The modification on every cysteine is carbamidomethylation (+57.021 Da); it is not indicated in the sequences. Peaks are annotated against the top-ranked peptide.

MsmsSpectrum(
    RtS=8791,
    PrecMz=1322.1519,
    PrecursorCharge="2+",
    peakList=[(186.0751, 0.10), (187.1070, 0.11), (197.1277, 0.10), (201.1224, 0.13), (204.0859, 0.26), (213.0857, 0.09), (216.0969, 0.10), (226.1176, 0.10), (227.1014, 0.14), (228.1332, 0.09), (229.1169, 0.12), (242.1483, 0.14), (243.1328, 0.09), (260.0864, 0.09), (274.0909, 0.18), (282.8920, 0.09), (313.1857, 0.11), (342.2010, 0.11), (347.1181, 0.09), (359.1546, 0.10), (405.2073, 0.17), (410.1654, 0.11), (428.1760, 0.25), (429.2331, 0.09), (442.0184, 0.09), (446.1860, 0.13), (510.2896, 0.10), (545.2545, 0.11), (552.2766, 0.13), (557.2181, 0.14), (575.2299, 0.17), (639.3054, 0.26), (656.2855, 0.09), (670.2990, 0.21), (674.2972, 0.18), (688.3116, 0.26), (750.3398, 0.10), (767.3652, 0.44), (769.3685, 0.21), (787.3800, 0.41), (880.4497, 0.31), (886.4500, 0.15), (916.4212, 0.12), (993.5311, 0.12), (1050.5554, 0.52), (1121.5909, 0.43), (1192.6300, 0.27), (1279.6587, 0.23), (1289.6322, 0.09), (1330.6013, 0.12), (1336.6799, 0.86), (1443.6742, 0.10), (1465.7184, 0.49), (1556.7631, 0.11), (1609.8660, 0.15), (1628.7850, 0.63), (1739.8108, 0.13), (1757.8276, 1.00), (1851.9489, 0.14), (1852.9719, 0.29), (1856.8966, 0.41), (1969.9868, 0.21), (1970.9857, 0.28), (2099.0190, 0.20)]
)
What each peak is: 405.2073 y3; 552.2766 y4; 639.3054 y5; 767.3652 y6; 880.4497 y7; 993.5311 y8; 1050.5554 y9; 1121.5909 y10; 1192.6300 y11; 1279.6587 y12; 1336.6799 y13; 1465.7184 y14; 1628.7850 y15; 1757.8276 y16; 1856.8966 y17; 1969.9868 y18; 2099.0190 y19; 187.1070 b2; 359.1546 b4; 446.1860 b5; 545.2545 b6; 674.2972 b7; 787.3800 b8; 886.4500 b9; 750.3398 y6-NH3; 1739.8108 y16-H2O; 226.1176 b3-H2O; 428.1760 b5-H2O; 656.2855 b7-H2O; 769.3685 b8-H2O; 201.1224 VE-CO internal; 216.0969 QS internal; 229.1169 VE internal; 242.1483 IQ internal; 243.1328 EL internal; 260.0864 SGD internal; 313.1857 AAGL internal; 342.2010 VEL internal; 347.1181 SGDS internal; 429.2331 SVEL internal; 1970.9857 y18 iso1
What it could be:
#1 VSGDSVELVEYEGSAAGLIQSFTER [0.90]
Modifications: none | Formula: C114H179N29O43 | Monoisotopic mass: 2642.2712 Da | Error: +6.8 ppm | Matched intensity: 76% | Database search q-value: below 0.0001 | From protein: Dipeptidyl peptidase 3 (DPP3, A0A671VIP8) | Location: 680-704

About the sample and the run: The sample was obtained from Sparus aurata. Digest: trypsin. Measurements were performed with Q Exactive as the instrument.